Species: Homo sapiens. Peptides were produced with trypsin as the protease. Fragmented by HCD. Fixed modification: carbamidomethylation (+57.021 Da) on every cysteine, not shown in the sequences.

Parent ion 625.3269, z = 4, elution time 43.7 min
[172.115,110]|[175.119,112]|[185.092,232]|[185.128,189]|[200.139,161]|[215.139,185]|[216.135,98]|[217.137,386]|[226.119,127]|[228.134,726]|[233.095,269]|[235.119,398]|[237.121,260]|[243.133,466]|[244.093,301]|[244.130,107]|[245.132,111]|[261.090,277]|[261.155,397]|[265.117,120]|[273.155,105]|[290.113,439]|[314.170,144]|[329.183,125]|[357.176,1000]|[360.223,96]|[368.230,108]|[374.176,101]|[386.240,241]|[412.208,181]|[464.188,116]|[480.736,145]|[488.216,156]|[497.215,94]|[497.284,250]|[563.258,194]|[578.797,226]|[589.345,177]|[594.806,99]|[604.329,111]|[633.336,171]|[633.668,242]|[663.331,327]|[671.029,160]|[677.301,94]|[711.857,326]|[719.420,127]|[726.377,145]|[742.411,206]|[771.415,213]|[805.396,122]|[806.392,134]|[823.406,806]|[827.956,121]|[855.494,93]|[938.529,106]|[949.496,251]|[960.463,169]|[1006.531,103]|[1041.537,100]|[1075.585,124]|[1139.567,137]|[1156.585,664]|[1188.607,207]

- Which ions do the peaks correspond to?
  261.155 -> y2, 360.223 -> y3, 497.284 -> y4, 823.406 -> y7, 412.208 -> y7++, 960.463 -> y8, 480.736 -> y8++, 1156.585 -> y10, 578.797 -> y10++, 771.415 -> y14++, 827.956 -> y15++, 949.496 -> y18++, 633.336 -> y18+++, 671.029 -> y19+++, 228.134 -> b2, 357.176 -> b3, 488.216 -> b4, 244.130 -> y2-NH3, 805.396 -> y7-H2O, 1139.567 -> y10-NH3, 200.139 -> a2, 329.183 -> a3, 215.139 -> int IE-CO, 216.135 -> int SK, 217.137 -> int ML-CO, 233.095 -> int EM-CO, 235.119 -> int HP, 243.133 -> int IE, 244.093 -> int GGE, 245.132 -> int ML, 261.090 -> int EM, 273.155 -> int GSK, 374.176 -> int IEM, 386.240 -> int LGSK, 464.188 -> int HPND, 563.258 -> int PNDHV, 677.301 -> int PNDHVN, 633.668 -> y18+++ M+1

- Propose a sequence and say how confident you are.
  {"(carb)-AIEMLGGELGSKIPVHPNDHVNK": 0.99}

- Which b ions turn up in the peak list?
  b2, b3 and b4.

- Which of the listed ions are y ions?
  y2, y3, y4, y7, y8, y10, y14, y15, y18 and y19.